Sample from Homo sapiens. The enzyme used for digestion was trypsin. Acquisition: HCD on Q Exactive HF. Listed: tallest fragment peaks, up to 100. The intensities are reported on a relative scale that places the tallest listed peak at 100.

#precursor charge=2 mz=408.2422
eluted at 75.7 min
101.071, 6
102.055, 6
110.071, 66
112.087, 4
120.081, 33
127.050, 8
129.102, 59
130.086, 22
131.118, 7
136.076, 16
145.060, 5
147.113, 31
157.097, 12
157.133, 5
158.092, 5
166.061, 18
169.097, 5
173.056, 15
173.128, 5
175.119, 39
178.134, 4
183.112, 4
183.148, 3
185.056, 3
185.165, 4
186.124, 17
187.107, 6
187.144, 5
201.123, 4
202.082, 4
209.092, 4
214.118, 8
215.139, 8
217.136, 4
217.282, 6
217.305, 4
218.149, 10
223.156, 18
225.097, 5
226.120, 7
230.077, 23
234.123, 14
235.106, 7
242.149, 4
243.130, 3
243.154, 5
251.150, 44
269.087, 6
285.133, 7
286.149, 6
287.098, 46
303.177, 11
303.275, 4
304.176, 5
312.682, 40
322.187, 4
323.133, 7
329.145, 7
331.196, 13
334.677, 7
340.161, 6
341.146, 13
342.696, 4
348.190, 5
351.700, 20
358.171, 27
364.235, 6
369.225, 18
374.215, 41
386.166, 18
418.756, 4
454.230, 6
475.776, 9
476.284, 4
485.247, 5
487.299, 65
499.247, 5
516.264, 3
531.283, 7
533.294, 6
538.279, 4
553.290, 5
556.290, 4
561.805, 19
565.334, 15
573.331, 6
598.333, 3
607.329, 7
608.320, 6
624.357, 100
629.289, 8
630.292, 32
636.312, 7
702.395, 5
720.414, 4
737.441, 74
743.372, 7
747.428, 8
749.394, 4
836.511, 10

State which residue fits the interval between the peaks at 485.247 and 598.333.
The separation is 113.086, consistent with leucine or isoleucine (L/I) at residue mass 113.084.

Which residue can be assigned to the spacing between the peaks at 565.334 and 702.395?
A residue mass of 137.059, that of histidine (H), matches the observed gap of 137.061.

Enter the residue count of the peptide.
Peptide length = 7 residues.

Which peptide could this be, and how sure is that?
LHSFLAK, probability 0.95

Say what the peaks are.
110.071 (imm. H) | 120.081 (imm. F) | 129.102 (y1-H2O) | 130.086 (y1-NH3) | 147.113 (y1) | 201.123 (y2-NH3) | 218.149 (y2) | 223.156 (a2) | 234.123 (b4-H2O^2) | 243.130 (b4^2) | 251.150 (b2) | 342.696 (y6-H2O^2) | 348.190 (internal-SFL) | 351.700 (y6^2) | 485.247 (b4) | 565.334 (y5) | 598.333 (b5) | 702.395 (y6)

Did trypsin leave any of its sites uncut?
No, none.

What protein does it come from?
Acyl-coenzyme A thioesterase 9, mitochondrial (ACOT9, Q9Y305), residues 67 to 73.

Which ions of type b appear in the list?
b2, b4 and b5.

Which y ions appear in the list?
y1, y2, y5 and y6.